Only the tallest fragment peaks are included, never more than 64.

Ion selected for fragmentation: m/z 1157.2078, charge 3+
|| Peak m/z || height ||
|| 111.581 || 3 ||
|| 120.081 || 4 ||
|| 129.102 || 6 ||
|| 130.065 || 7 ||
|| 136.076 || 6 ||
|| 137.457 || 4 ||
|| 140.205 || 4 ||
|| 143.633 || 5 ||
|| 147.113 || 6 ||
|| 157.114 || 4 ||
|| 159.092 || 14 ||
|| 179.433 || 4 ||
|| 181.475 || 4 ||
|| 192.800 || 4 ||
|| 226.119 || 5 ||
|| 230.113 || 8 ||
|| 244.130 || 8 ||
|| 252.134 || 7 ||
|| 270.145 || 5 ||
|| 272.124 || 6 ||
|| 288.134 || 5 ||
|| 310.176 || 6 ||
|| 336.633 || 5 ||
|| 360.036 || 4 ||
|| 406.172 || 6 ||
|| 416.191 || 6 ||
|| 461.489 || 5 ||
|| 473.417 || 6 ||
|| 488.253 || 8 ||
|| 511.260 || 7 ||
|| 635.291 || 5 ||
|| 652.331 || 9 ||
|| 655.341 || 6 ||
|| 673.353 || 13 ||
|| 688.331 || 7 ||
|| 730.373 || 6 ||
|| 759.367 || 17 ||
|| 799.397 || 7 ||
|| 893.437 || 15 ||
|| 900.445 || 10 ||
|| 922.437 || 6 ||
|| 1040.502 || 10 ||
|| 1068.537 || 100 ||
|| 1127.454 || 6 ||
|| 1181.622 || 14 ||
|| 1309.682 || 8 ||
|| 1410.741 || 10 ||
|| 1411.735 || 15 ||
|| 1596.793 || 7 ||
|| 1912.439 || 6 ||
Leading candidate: K(+58.01)GSQTLGYFTSEEDGNTWTQLPATFAAEAYK (prob. 60%)
Precursor neutral mass: 3468.602 Da
Annotation:
- 147.11: y(1)
- 310.18: y(2)
- 652.33: y(6)
- 799.40: y(7)
- 900.45: y(8)
- 1068.54: y(10)
- 1181.62: y(11)
- 1309.68: y(12)
- 655.34: y(12)²⁺
- 1410.74: y(13)
- 1596.79: y(14)
- 244.13: b(2)
- 230.11: b(4)²⁺
- 673.35: b(6)
- 730.37: b(7)
- 893.44: b(8)
- 1040.50: b(9)
- 129.10: y(1)-H2O
- 226.12: b(2)-H2O
- 272.12: b(5)-NH3²⁺
- 252.13: internal-PAT-H2O
- 270.15: internal-PAT
- 288.13: internal-TW
- 416.19: internal-WTQ
- 488.25: internal-PATFA
- 120.08: imm. F
- 136.08: imm. Y
- 159.09: imm. W
- 1411.74: y(13) isotope

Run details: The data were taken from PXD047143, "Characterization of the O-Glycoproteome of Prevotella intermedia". Derived from Prevotella intermedia ATCC 25611 = DSM 20706. Recorded for this sample: strain: ATCC 25611. The peptides come from proteins digested with trypsin. What were the spectra measured on? Orbitrap Fusion Lumos.